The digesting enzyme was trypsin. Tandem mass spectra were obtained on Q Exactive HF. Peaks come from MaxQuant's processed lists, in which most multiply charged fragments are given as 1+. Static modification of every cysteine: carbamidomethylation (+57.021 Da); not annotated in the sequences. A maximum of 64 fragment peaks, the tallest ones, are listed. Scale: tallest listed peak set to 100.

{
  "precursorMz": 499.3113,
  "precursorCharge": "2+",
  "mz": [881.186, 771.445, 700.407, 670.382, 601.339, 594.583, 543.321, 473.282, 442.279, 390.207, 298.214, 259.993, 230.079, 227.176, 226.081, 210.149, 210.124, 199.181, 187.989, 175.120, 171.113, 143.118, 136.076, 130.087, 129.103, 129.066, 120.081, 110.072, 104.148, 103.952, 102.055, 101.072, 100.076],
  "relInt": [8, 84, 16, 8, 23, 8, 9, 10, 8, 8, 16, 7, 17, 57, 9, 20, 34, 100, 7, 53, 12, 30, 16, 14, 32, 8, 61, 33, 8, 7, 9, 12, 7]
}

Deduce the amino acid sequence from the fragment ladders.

From precursor m/z 499.3113 and charge 2+, the neutral mass comes to 996.608 Da.

Starting from water plus a proton (19.018), the y series reads from the C-terminus:
y1 175.120: +156.102 = R
y? 473.282: +298.162 = a gap (residues unknown)
y? 601.339: +128.057 = Q
y? 700.407: +99.068 = V
y? 771.445: +71.038 = A
Subtracting the last y ion from MH+: 226.17 = maybe L/I + L/I

For the b series, read from the N-terminus and start from a proton (1.007):
b2 227.176: +226.169 = maybe L/I + L/I
b3 298.214: +71.038 = A

Result: <gap 226.169>AVQ<gap 298.162>R, incomplete where a mass is shown.

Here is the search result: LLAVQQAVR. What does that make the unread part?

- LL: calculated 226.168, observed 226.169
- QAV: calculated 298.164, observed 298.162
Calculated mass 996.608 Da; observed 996.608 Da.

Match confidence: high, 99%
Peaks accounted for: a2 at 199.181; y7 at 771.445; b2 at 227.176; y1 at 175.120; AV-CO internal at 143.118; y5 at 601.339; b3 at 298.214; y6 at 700.407; AV internal at 171.113; Imm-Q at 101.072; y4 at 473.282